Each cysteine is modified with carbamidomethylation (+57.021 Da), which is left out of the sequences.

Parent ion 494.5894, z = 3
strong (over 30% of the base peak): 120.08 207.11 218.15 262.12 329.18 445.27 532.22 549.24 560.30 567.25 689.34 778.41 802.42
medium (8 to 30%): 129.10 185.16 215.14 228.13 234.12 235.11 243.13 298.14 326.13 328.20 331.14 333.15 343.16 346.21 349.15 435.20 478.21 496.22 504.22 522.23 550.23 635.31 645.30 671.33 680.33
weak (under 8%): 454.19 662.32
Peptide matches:
#1 SFNFALLEDVQAK | 99%
Modifications: none | Formula: C68H104N16O21 | Error: -6.6 ppm | Taxon: Homo sapiens
Matched peaks:
  120.08 imm F
  129.10 y(1)-H2O
  207.11 a(2)
  215.14 LE-CO internal
  218.15 y(2)
  228.13 VQ internal
  234.12 FN-CO internal
  235.11 b(2)
  243.13 LE internal
  262.12 FN internal
  328.20 y(3)-H2O
  329.18 y(3)-NH3
  331.14 b(3)-H2O
  333.15 NFA internal
  343.16 DVQ internal
  346.21 y(3)
  349.15 b(3)
  445.27 y(4)
  478.21 b(4)-H2O
  496.22 b(4)
  549.24 b(5)-H2O
  550.23 b(5)-NH3
  560.30 y(5)
  567.25 b(5)
  662.32 b(6)-H2O
  671.33 y(6)-H2O
  680.33 b(6)
  689.34 y(6)
  802.42 y(7)

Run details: The sample is from Homo sapiens. The method of fragmentation was HCD.